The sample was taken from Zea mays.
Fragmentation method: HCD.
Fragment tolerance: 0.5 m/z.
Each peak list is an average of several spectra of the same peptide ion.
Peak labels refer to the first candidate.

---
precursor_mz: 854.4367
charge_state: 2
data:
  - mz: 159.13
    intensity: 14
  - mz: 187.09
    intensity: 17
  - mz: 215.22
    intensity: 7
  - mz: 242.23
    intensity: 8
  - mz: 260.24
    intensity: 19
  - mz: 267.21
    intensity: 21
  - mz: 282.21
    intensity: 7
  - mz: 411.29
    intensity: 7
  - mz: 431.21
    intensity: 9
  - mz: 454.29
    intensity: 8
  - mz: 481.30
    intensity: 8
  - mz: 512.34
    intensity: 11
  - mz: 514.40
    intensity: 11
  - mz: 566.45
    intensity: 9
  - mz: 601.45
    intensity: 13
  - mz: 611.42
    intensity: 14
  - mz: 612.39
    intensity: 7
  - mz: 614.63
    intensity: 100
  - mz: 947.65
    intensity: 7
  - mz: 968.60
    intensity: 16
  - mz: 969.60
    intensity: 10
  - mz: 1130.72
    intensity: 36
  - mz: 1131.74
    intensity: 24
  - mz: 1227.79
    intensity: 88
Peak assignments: 260.24 y2, 1130.72 y10, 1227.79 y11, 614.63 y11²⁺, 187.09 b2, 481.30 b4, 242.23 y2-H2O, 159.13 a2, 1131.74 y10 iso1
Matches:
1. GEM[Oxidation]FPPSFTVPLELK 90%
PTMs: oxidation on M3
Calculated mass: 1706.8589 Da
Share of listed intensity explained: 67%
Order taken from the database: G1-E2, M3-F4, P6-E13, L14-K15